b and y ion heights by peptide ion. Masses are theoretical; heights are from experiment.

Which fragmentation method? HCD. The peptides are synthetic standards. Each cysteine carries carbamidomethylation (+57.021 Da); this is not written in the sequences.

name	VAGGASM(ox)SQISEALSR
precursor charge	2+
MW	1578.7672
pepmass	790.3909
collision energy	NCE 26
m/z  Height  assignment
705.338  1000  y14++
662.347  938  y6
990.521  781  y9
1224.589  625  y11
775.431  531  y7
262.151  344  y2
740.857  344  y15++
446.272  312  y4
1137.557  281  y10
375.235  250  y3
903.489  250  y8
918.435  219  b10
356.193  188  b5
575.315  188  y5
285.156  125  b4
590.260  125  b7
612.798  125  y11++
171.113  94  b2
175.119  94  y1
676.827  94  y13++
805.351  94  b9
1295.626  94  y12
1409.669  94  y14
569.282  62  y10++
1205.547  62  b13
1318.631  62  b14

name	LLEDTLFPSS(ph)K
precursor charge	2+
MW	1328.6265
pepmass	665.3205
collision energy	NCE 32
m/z  Height  assignment
498.196  1000  y4
227.175  550  b2
645.264  290  y5
147.113  240  y1
859.396  180  y7
572.293  170  b5
1103.466  110  y9
974.423  90  y8

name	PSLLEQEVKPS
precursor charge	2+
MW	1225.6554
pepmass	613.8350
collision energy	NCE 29
m/z  Height  assignment
203.103  1000  y2
896.472  300  b8
298.176  290  b3
331.198  270  y3
797.404  260  b7
816.410  260  y7
1024.567  240  b9
185.092  230  b2
929.494  210  y8
1129.610  210  y10
1042.578  160  y9
540.303  140  b5
687.367  120  y6
411.260  110  b4
668.361  110  b6
561.314  80  b10++
430.266  70  y4
559.309  40  y5

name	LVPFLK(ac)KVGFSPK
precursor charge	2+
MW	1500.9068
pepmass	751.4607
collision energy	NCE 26
m/z  Height  assignment
645.384  1000  y11++
1289.762  80  y11
213.160  30  b2
932.556  30  y8
244.166  20  y2
331.198  20  y3
535.287  20  y5
634.356  20  y6
694.919  20  y12++
762.451  20  y7
1045.641  20  y9
1192.709  10  y10